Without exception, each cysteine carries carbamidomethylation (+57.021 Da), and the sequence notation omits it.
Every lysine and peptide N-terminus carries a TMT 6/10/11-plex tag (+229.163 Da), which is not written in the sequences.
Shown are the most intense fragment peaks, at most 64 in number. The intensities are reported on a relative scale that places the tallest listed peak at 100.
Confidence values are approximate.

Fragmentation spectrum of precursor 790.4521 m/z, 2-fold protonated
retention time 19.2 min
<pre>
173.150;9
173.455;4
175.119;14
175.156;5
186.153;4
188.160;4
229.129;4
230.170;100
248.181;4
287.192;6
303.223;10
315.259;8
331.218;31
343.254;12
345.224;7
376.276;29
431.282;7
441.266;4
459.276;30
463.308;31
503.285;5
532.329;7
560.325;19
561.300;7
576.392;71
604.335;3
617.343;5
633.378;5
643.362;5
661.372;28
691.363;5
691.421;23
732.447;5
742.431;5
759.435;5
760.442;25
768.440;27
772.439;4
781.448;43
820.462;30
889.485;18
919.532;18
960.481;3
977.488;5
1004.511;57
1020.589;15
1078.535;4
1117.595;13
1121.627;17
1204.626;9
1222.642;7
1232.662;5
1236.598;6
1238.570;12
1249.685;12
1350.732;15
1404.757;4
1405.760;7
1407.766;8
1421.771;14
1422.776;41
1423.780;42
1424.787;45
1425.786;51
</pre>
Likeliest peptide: TQTTVEDLSK (99%)
PTMs: only the fixed ones
Theoretical neutral mass: 1578.8870 Da
Error: +1.6 ppm
Bonds covered: 9 of 9
Organism: Homo sapiens
Order not fixed by the main ion series: none
Peak identities: 230.170 is whole tag | 303.223 is a1 | 331.218 is b1 | 376.276 is y1 | 431.282 is a2 | 441.266 is b2-H2O | 459.276 is b2 | 463.308 is y2 | 532.329 is a3 | 560.325 is b3 | 576.392 is y3 | 633.378 is a4 | 643.362 is b4-H2O | 661.372 is b4 | 691.421 is y4 | 732.447 is a5 | 742.431 is b5-H2O | 760.442 is b5 | 781.448 is precursor-H2O++ | 820.462 is y5 | 889.485 is b6 | 919.532 is y6 | 1004.511 is b7 | 1117.595 is b8 | 1121.627 is y8 | 1204.626 is b9 | 1232.662 is y9-NH3 | 1249.685 is y9
Probable second peptide in the scan: LCTSVTESEVAR (2+), giving 175.119 is y1 | 345.224 is y3 | 503.285 is b2 | 561.300 is y5 | 604.335 is b3 | 691.363 is b4 | 977.488 is y9 | 1078.535 is y10 | 1236.598 is b9 | 1238.570 is y11

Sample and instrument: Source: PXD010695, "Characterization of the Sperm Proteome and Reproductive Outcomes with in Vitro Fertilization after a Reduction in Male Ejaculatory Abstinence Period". Species sampled: Homo sapiens. Enzyme used for proteolysis: trypsin. Measured on Orbitrap Fusion (HCD).